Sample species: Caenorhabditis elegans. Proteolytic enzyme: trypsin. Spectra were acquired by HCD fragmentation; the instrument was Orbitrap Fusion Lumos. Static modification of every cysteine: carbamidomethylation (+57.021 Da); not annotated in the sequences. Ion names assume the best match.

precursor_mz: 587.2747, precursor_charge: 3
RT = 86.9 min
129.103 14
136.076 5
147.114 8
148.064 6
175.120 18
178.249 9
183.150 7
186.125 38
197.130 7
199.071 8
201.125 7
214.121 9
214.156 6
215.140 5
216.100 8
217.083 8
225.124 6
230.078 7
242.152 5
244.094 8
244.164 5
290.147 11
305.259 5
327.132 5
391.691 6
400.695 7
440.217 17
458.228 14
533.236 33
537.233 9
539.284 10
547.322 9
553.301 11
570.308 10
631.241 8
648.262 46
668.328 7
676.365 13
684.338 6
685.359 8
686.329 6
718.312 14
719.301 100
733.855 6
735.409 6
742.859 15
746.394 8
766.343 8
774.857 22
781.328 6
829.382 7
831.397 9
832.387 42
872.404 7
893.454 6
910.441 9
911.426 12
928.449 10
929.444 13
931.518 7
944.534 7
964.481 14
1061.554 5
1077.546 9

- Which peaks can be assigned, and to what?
  175.120 → y1 +R
290.147 → y2 +D
533.236 → y4 +NE
648.262 → y5 +D
719.301 → y6 +A
832.387 → y7 +L
242.152 → b2 +QL
458.228 → b4 +SE
685.359 → b6 +LN
928.449 → b8 +DQ
631.241 → y5-NH3
225.124 → b2-NH3
440.217 → b4-H2O
553.301 → b5-H2O
668.328 → b6-NH3
910.441 → b8-H2O
911.426 → b8-NH3
214.156 → a2
201.125 → int LS
216.100 → int DQ-CO
217.083 → int SE
230.078 → int ND
244.094 → int DQ

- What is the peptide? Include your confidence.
  QLSELNDQLADNEDR, probability 0.99

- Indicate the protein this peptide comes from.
  Myosin-4 (unc-54, P02566), residues 927 to 941.